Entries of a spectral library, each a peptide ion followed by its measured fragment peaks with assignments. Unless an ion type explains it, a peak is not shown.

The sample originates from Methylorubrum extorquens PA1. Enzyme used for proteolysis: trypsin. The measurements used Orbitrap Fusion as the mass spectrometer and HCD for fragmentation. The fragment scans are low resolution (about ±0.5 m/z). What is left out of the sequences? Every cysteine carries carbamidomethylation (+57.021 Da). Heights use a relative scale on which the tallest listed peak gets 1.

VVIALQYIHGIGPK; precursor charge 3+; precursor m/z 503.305
1012.59   0.137 "y9+";
885.58   0.343 "y8+ iso1";
884.57   0.520 "y8+";
721.44   0.249 "y7+";
655.74   0.460 "y12++";
608.41   0.270 "y6+";
599.10   0.535 "y11++";
563.69   0.524 "y10++";
506.68   0.079 "y9++";
472.33   0.079 "y5+ iso1";
471.29   0.299 "y5+";
301.17   0.238 "y3+";
199.12   0.484 "b2+";
171.16   1.000 "a2+";
129.20   0.108 "y1-H2O+"
Probability correct: 0.99

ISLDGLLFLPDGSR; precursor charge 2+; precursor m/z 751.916
1189.72   0.163 "y11+";
904.53   0.799 "y8+";
792.53   0.613 "y7+ iso1";
791.44   1.000 "y7+";
644.44   0.427 "y6+";
599.36   0.150 "b6+";
581.25   0.244 "b6-H2O+";
571.47   0.169 "a6+";
532.27   0.207 "y5+ iso1";
531.33   0.645 "y5+";
486.44   0.152 "b5+";
469.23   0.191 "b5-H2O+ iso1";
468.10   0.467 "b5-H2O+";
319.13   0.372 "y3+";
286.06   0.195 "a3+";
201.10   0.198 "b2+";
173.05   0.192 "a2+"
Probability correct: 0.99

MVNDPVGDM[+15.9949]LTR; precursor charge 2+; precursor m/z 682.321
1133.63   0.176 "y10+";
905.49   0.191 "y8+ iso1";
904.47   0.913 "y8+";
807.48   0.147 "y7+";
709.31   0.111 "y6+ iso1";
708.36   0.646 "y6+";
510.24   0.153 "y9++";
460.16   0.271 "b4+";
452.68   0.710 "y8++";
345.19   0.122 "b3+";
231.13   0.783 "b2+";
213.11   0.117 "b2-H2O+";
203.11   1.000 "a2+";
175.10   0.161 "y1+"
Probability correct: 0.99

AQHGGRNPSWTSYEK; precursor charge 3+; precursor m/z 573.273
760.15   1.000 "y13++";
691.54   0.771 "y12++";
556.08   0.130 "y9++";
546.45   0.111 "b10++";
526.31   0.117 "y4+";
453.21   0.162 "b9++";
439.36   0.080 "y3+";
337.17   0.141 "b3+";
319.22   0.082 "b3-H2O+";
258.09   0.073 "y2-H2O+";
200.14   0.138 "b2+";
183.07   0.148 "b2-NH3+";
147.10   0.213 "y1+";
136.15   0.098 "Imm-Y";
129.17   0.140 "y1-H2O+";
110.16   0.103 "Imm-H"
Probability correct: 0.99